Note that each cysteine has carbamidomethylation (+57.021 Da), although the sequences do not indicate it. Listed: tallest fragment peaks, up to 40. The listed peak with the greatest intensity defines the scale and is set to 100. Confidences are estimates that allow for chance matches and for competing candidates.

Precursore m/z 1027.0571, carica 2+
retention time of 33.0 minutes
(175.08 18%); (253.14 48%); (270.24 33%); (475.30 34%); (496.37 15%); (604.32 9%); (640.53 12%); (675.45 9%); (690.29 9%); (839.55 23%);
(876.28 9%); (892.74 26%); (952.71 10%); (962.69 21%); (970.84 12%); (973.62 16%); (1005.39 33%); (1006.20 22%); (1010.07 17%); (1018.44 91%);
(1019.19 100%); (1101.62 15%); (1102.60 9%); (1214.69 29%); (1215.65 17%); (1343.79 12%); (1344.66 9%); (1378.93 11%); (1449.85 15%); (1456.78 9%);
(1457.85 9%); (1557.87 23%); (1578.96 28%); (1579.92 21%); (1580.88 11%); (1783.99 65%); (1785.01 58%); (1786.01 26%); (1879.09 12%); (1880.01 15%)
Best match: IRPETLELQAQVAESVNR, near certain, 99%
Modifications: none
Elemental formula: C87H149N27O30
Precursor mass error: +1.6 ppm
Explained intensity: 74%
Backbone bonds with an ion: 13 of 17
Observed mass: 2052.100 Da
Assignments:
m/z 1018.44: p-H2O++
m/z 1783.99: y16
m/z 1785.01: y16 isotope
m/z 253.14: b2-NH3
m/z 475.30: y4
m/z 270.24: b2
m/z 1214.69: y11
m/z 1578.96: b14
m/z 892.74: y16++
m/z 1557.87: y14
m/z 839.55: b7
m/z 1579.92: b14 isotope
m/z 175.08: y1
m/z 1215.65: y11 isotope
m/z 973.62: y9
m/z 496.37: b4
m/z 1101.62: y10
m/z 1449.85: b13
m/z 1880.01: b17 isotope
m/z 1343.79: y12
m/z 970.84: y17++
m/z 640.53: b11++
m/z 1879.09: b17
m/z 1378.93: b12
m/z 952.71: b8
m/z 1456.78: y13
m/z 1344.66: y12 isotope
m/z 604.32: y5
m/z 675.45: y6
m/z 1102.60: y10 isotope
m/z 1457.85: y13 isotope

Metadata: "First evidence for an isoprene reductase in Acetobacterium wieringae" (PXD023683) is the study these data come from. The sample: organism: enrichment culture (Acetobacterium wieringae and Comamonas sp.); material: cells; medium: H2/bicarbonate minimal medium; treatment: isoprene; time: 10 days. Digestion was done with trypsin. Run on Orbitrap Fusion Lumos, fragmented with HCD. Fragment m/z values are accurate only to about 0.5.